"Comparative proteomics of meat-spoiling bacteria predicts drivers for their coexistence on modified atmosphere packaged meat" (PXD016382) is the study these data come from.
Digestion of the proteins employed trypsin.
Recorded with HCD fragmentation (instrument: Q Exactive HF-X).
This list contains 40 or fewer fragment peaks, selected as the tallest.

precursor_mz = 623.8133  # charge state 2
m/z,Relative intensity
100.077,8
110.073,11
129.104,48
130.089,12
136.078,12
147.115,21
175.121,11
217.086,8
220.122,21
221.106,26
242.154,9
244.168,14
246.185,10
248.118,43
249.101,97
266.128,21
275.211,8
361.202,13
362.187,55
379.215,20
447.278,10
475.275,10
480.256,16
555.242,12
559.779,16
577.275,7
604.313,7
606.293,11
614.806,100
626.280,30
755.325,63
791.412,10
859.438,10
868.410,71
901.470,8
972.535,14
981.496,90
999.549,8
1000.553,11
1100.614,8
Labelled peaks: 110.073 = H immonium | 136.078 = Y immonium | 175.121 = y(1) | 248.118 = b(2)-H2O | 249.101 = b(2)-NH3 | 266.128 = b(2) | 361.202 = b(3)-H2O | 362.187 = b(3)-NH3 | 379.215 = b(3) | 475.275 = b(4)-NH3 | 555.242 = y(4) | 559.779 = y(9)^2 | 604.313 = b(5)-NH3 | 614.806 = precursor-H2O^2 | 626.280 = y(5) | 755.325 = y(6) | 868.410 = y(7) | 981.496 = y(8)
Plausible peptides: {"QHLIEAC[Carbamidomethyl]GYR": "99%"}
PTMs: carbamidomethylation on C7; Formula: C53H83N17O16S; Calculated monoisotopic mass: 1245.5924 Da; Precursor error: +15.7 ppm; Residues the ladder does not order: C7-Y9